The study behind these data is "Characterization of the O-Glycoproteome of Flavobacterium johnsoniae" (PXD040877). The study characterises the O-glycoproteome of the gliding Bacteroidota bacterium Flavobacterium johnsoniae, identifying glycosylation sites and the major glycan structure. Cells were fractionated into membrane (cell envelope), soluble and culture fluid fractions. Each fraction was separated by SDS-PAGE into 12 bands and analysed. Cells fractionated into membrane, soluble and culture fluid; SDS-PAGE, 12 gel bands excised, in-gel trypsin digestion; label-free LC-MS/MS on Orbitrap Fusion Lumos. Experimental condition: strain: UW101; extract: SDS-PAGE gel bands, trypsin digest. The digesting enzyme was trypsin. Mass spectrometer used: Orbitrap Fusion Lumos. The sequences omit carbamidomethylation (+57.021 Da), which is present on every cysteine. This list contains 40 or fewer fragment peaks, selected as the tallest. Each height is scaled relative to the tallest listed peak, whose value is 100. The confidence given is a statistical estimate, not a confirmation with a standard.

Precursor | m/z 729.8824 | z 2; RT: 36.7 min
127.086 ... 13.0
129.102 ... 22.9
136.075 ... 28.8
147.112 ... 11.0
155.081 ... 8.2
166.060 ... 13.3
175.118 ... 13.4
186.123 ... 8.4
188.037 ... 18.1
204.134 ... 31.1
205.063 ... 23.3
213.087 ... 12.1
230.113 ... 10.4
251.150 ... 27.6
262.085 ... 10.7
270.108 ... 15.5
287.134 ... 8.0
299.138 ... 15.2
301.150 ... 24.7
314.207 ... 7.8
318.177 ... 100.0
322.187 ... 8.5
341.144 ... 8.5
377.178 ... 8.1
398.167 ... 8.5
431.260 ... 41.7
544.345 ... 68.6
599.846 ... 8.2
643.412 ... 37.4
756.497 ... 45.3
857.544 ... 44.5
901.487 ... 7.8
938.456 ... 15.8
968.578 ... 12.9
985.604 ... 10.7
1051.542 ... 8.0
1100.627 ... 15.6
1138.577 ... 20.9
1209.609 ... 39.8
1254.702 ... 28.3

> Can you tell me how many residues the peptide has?
Length: 14 residues.

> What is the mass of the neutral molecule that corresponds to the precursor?
1457.750 Da, where the mass equals 2 times (m/z − 1.00728).

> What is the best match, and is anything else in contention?
GM[Oxidation]GPDQTLVLINGK
P(correct): 99%
Could also be: n/a

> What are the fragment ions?
147.112 is y1; 204.134 is y2; 318.177 is y3; 431.260 is y4; 544.345 is y5; 643.412 is y6; 756.497 is y7; 857.544 is y8; 985.604 is y9; 1100.627 is y10; 1254.702 is y12; 205.063 is b2; 262.085 is b3; 129.102 is y1-H2O; 186.123 is y2-H2O; 301.150 is y3-NH3; 968.578 is y9-NH3; 127.086 is int. GP-CO; 155.081 is int. GP; 213.087 is int. PD; 230.113 is int. QT; 270.108 is int. GPD; 314.207 is int. TLV; 341.144 is int. PDQ; 398.167 is int. GPDQ